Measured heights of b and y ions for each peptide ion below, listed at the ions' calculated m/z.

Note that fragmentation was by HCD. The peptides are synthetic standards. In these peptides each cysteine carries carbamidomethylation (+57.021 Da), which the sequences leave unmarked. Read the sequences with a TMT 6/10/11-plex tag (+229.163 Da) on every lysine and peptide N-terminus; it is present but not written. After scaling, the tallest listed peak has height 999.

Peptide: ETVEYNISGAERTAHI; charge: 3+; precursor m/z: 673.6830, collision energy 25
132.1019 28 <y1>;
269.1608 309 <y2>;
299.1770 70 <y5²⁺>;
340.1979 28 <y3>;
359.2128 28 <b1>;
427.7276 98 <y8²⁺>;
471.2436 324 <y9²⁺>;
527.7856 155 <y10²⁺>;
559.3289 183 <b3>;
584.8071 127 <y11²⁺>;
597.3467 70 <y5>;
666.3387 155 <y12²⁺>;
688.3715 773 <b4>;
726.3893 84 <y6>;
789.9017 56 <b12²⁺>;
797.4265 70 <y7>;
840.4255 56 <b13²⁺>;
851.4348 324 <b5>;
854.4479 507 <y8>;
875.9441 928 <b14²⁺>;
941.4799 999 <y9>;
944.4736 155 <b15²⁺>;
965.4777 759 <b6>;
1054.5640 98 <y10>;
1078.5618 113 <b7>;
1168.6069 42 <y11>

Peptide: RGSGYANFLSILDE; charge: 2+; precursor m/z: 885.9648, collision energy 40
148.0604 70 <y1>;
263.0874 160 <y2>;
376.1714 20 <y3>;
386.2713 60 <b1>;
468.2485 999 <b7²⁺>;
530.3248 10 <b3>;
541.7827 889 <b8²⁺>;
587.3463 30 <b4>;
598.3247 450 <b9²⁺>;
641.8407 430 <b10²⁺>;
689.3716 40 <y6>;
698.3828 30 <b11²⁺>;
750.4096 50 <b5>;
812.4382 20 <b13²⁺>;
821.4467 90 <b6>;
935.4896 350 <b7>;
1082.5581 150 <b8>;
1195.6421 30 <b9>;
1282.6742 80 <b10>;
1395.7582 10 <b11>

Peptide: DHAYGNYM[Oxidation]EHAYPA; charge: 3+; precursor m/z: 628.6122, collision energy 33
187.1077 999 <y2>;
241.6317 340 <b2²⁺>;
277.1502 210 <b3²⁺>;
345.1971 150 <b1>;
350.1711 60 <y3>;
358.6819 70 <b4²⁺>;
387.1926 90 <b5²⁺>;
444.2141 150 <b6²⁺>;
482.2561 370 <b2>;
525.7457 140 <b7²⁺>;
553.2932 280 <b3>;
558.2671 10 <y5>;
599.2634 90 <b8²⁺>;
663.7847 110 <b9²⁺>;
687.3097 20 <y6>;
716.3565 50 <b4>;
732.3142 150 <b10²⁺>;
767.8328 70 <b11²⁺>;
773.3780 30 <b5>;
849.3644 20 <b12²⁺>;
887.4209 50 <b6>;
1050.4843 20 <b7>;
1197.5197 10 <b8>;
1326.5623 30 <b9>

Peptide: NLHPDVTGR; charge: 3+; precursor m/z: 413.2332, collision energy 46
175.1190 230 <y1>;
232.1404 40 <y2>;
333.1881 80 <y3>;
344.2131 999 <b1>;
432.2565 210 <y4>;
457.2972 170 <b2>;
547.2834 150 <y5>;
594.3561 10 <b3>;
644.3362 50 <y6>

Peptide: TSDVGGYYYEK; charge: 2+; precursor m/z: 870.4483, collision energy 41
331.2179 220 <b1>;
376.2757 410 <y1>;
418.2499 130 <b2>;
505.3183 220 <y2>;
533.2769 999 <b3>;
632.3453 120 <b4>;
668.3817 240 <y3>;
689.3668 130 <b5>;
746.3882 300 <b6>;
831.4450 130 <y4>;
909.4515 170 <b7>;
1072.5149 110 <b8>;
1108.5513 130 <y7>;
1207.6196 130 <y8>;
1364.6207 40 <b10>

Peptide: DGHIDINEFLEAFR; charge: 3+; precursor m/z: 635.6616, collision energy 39
175.1190 60 <y1>;
270.1424 200 <b3²⁺>;
322.1874 20 <y2>;
326.6844 50 <b4²⁺>;
345.1971 30 <b1>;
384.1979 999 <b5²⁺>;
393.2245 90 <y3>;
402.2186 80 <b2>;
440.7399 50 <b6²⁺>;
497.7614 80 <b7²⁺>;
522.2671 80 <y4>;
539.2775 360 <b3>;
562.2827 80 <b8²⁺>;
635.3511 110 <y5>;
652.3616 30 <b4>;
767.3885 90 <b5>;
782.4196 120 <y6>;
880.4726 10 <b6>;
911.4622 60 <y7>;
1025.5051 80 <y8>;
1138.5891 30 <y9>;
1253.6161 30 <y10>

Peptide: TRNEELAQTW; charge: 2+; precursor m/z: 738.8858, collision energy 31
205.0972 240 <y1>;
306.1448 360 <y2>;
430.2272 160 <b5²⁺>;
434.2034 30 <y3>;
486.7692 210 <b6²⁺>;
522.2878 330 <b7²⁺>;
586.3171 999 <b8²⁺>;
601.3619 20 <b3>;
636.8409 619 <b9²⁺>;
859.4471 230 <b5>;
972.5312 230 <b6>;
1043.5682 460 <b7>;
1171.6268 440 <b8>;
1272.6746 130 <b9>

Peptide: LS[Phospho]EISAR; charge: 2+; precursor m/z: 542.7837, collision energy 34
175.1190 999 <y1>;
246.1561 160 <y2>;
333.1881 400 <y3>;
343.2543 519 <b1>;
446.2722 410 <y4>;
575.3148 460 <y5>;
752.3793 150 <b4>

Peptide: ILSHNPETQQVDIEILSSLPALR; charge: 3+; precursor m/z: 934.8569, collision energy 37
175.1190 230 <y1>;
288.2030 40 <y2>;
340.7183 210 <b4²⁺>;
343.2543 220 <b1>;
397.7397 689 <b5²⁺>;
446.2661 130 <b6²⁺>;
456.2929 240 <y4>;
456.3383 100 <b2>;
510.7874 370 <b7²⁺>;
543.3704 360 <b3>;
561.3113 150 <b8²⁺>;
569.3770 90 <y5>;
625.3406 330 <b9²⁺>;
656.4090 180 <y6>;
680.4293 390 <b4>;
689.3698 430 <b10²⁺>;
738.9041 140 <b11²⁺>;
743.4410 470 <y7>;
777.4485 40 <y14²⁺>;
794.4722 999 <b5>;
796.4175 430 <b12²⁺>;
852.9595 70 <b13²⁺>;
856.5251 559 <y8>;
917.4808 130 <b14²⁺>;
969.6091 390 <y9>;
1020.5676 150 <b7>;
1098.6517 490 <y10>;
1121.6152 70 <b8>;
1211.7358 310 <y11>;
1249.6738 50 <b9>;
1326.7627 529 <y12>;
1377.7324 30 <b10>;
1425.8312 250 <y13>;
1553.8898 80 <y14>;
1681.9484 40 <y15>;
1782.9960 40 <y16>

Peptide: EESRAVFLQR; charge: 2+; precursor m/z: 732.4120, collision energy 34
175.1190 999 <y1>;
303.1775 67 <y2>;
359.2128 133 <b1>;
416.2616 67 <y3>;
488.2554 266 <b2>;
488.7880 500 <y8²⁺>;
524.7849 67 <b7²⁺>;
553.3093 433 <y9²⁺>;
563.3300 67 <y4>;
575.2874 33 <b3>;
581.3269 100 <b8²⁺>;
645.3562 400 <b9²⁺>;
662.3984 67 <y5>;
731.3885 133 <b4>;
733.4355 533 <y6>;
976.5687 100 <y8>;
1048.5625 33 <b7>;
1161.6465 33 <b8>;
1289.7051 266 <b9>

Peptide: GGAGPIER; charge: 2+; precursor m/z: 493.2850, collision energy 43
175.1190 999 <y1>;
287.1917 40 <b1>;
304.1616 70 <y2>;
344.2131 80 <b2>;
415.2502 160 <b3>;
472.2717 929 <b4>;
514.2984 50 <y4>;
569.3245 110 <b5>;
571.3198 90 <y5>;
642.3569 50 <y6>;
682.4086 160 <b6>;
699.3784 50 <y7>